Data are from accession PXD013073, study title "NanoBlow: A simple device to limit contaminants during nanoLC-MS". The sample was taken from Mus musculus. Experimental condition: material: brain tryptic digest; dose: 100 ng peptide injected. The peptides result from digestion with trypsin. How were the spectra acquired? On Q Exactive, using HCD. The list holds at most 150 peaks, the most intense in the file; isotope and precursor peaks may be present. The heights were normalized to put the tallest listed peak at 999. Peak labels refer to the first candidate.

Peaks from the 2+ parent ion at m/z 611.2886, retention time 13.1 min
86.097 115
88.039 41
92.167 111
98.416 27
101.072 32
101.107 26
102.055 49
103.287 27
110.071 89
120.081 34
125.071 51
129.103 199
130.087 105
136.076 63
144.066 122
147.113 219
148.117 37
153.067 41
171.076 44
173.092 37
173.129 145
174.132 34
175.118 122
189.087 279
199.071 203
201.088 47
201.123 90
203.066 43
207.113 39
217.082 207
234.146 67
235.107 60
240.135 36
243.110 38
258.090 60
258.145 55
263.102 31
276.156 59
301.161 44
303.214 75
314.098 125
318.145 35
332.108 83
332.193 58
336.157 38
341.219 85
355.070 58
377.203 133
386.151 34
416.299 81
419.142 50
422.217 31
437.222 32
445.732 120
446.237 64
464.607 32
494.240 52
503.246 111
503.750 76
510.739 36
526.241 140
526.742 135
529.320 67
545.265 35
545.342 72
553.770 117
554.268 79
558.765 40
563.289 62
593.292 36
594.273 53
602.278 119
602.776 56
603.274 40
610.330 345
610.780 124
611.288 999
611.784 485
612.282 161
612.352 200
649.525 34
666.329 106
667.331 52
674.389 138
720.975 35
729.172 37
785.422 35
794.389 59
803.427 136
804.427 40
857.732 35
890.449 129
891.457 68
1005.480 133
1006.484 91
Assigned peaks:
- y1, 147.113
- y2, 276.156
- y8, 803.427
- y9, 890.449
- y9++, 445.732
- y10, 1005.480
- y10++, 503.246
- b2, 217.082
- b3, 332.108
- b4, 419.142
- y1-H2O, 129.103
- y1-NH3, 130.087
- y2-H2O, 258.145
- y8-H2O, 785.422
- y9-NH3++, 437.222
- y10-H2O++, 494.240
- y11-H2O++, 558.765
- b2-H2O, 199.071
- b3-H2O, 314.098
- a2, 189.087
- parent-H2O++, 602.278
- parent++, 611.288
- D immonium, 88.039
- K immonium, 101.107
- E immonium, 102.055
- y1 M+1, 148.117
- y9++ M+1, 446.237
- y10++ M+1, 503.750
- parent-H2O++ M+1, 602.776
- parent-H2O++ M+2, 603.274
- parent++ M+1, 611.784
- parent++ M+2, 612.282
- y8 M+1, 804.427
- y9 M+1, 891.457
- y10 M+1, 1006.484
Proposed sequence: SEDSAAAGEKEK
How sure: moderate
Could also be: nothing close
Measured neutral mass: 1220.563 Da